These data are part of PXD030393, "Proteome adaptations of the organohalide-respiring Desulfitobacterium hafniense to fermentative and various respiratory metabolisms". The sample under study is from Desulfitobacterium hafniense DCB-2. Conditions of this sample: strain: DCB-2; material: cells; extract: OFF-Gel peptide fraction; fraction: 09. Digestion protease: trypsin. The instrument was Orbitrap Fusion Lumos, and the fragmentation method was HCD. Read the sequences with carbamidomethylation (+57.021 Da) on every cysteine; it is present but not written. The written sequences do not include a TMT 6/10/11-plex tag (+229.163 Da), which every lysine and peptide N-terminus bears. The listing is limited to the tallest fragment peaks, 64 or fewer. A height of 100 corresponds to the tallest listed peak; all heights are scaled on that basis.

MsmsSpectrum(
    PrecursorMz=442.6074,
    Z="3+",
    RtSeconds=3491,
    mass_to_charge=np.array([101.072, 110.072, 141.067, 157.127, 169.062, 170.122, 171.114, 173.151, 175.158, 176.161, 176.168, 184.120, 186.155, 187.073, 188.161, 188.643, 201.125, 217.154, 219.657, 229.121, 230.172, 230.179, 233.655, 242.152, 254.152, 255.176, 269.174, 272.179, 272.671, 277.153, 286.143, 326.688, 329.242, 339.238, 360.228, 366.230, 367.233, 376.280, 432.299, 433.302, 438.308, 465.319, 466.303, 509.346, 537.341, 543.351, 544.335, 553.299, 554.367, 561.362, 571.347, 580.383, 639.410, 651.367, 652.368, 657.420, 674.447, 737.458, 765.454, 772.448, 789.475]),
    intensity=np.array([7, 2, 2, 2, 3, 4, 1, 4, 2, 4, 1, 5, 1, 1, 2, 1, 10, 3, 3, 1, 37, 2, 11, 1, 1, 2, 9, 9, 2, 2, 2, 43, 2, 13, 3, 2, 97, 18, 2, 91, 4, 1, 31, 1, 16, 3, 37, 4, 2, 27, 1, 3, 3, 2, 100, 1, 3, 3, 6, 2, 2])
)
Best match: HLGNEVAK, probability 0.75
Peak assignments: 367.233 = b1 | 230.172 = intact tag | 376.280 = y1 | 537.341 = b3 | 339.238 = a1 | 269.174 = b3++ | 184.120 = b1++ | 789.475 = y5 | 772.448 = y5-NH3 | 110.072 = imm. H | 657.420 = y4-H2O | 188.643 = y1++ | 509.346 = a3